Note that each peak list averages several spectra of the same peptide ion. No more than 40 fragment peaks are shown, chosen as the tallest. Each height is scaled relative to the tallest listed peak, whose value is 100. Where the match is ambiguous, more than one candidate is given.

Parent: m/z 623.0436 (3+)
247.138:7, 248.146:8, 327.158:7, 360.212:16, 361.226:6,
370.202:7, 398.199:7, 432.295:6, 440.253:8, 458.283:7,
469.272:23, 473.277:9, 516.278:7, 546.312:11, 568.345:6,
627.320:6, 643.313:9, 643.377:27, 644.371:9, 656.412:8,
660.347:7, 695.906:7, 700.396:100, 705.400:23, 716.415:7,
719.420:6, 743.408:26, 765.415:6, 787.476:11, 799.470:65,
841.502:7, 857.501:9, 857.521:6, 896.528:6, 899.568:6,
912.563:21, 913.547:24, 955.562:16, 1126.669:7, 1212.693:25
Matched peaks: {"473.28": "y4+", "643.38": "y6+ +GL", "700.40": "y7+ +G", "912.56": "y9+ +IV", "1212.69": "y13+", "656.41": "y14++ +V", "360.21": "b3+ +VIF", "799.47": "b8+", "955.56": "b10+ +GV", "695.91": "y15-H2O++", "247.14": "FV internal", "398.20": "PVSGG internal", "644.37": "y6+ M+1"}
Peptide call: VIFVPVSGGVIVGGLNALR
Confidence: probable
Mods: none
Theoretical neutral mass: 1866.1091 Da
Residues the ladder does not order: V1-F3, V4-P5, S7-G8, G9-V10, I11-V12, G14-L15, N16-R19

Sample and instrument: Species: Zea mays. The technique used to fragment the peptides was CID.